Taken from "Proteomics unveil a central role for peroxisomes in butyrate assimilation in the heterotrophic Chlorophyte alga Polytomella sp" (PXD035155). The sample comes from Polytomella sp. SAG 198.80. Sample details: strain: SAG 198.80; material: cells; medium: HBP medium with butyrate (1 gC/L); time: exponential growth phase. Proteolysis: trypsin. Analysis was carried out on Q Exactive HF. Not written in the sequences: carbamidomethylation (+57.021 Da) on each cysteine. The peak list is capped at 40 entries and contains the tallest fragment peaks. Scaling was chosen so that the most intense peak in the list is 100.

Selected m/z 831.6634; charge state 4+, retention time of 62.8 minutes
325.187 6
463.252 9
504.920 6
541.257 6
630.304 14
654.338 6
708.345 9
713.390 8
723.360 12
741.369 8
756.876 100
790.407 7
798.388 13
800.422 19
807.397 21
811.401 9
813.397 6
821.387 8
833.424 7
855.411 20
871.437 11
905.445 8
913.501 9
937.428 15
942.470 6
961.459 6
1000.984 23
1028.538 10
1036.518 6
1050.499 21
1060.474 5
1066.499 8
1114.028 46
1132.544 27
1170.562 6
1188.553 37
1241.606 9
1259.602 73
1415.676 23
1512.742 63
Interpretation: AFPNISELSLYDVFNTPGVACDLSHISTGAK (fairly high)
Matched intensity: 66%
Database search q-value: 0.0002
Protein: Malate dehydrogenase (PPAR00522_LOCUS4260, A0A6U0UL10)
Residues: 40-70
Precursor neutral mass: 3322.624 Da
Fragment ions: 756.876 y15²⁺; 1259.602 y12; 1512.742 y15; 1188.553 y11; 1415.676 y14; 807.397 y16²⁺; 855.411 b8-NH3; 800.422 y8; 630.304 y12²⁺; 798.388 y16-H2O²⁺; 1028.538 y10; 913.501 y9; 463.252 y5; 1241.606 y12-H2O; 708.345 y14²⁺; 713.390 y7; 1170.562 y11-H2O; 654.338 int(PNISEL); 325.187 int(PNI); 541.257 int(PNISE); 504.920 y15³⁺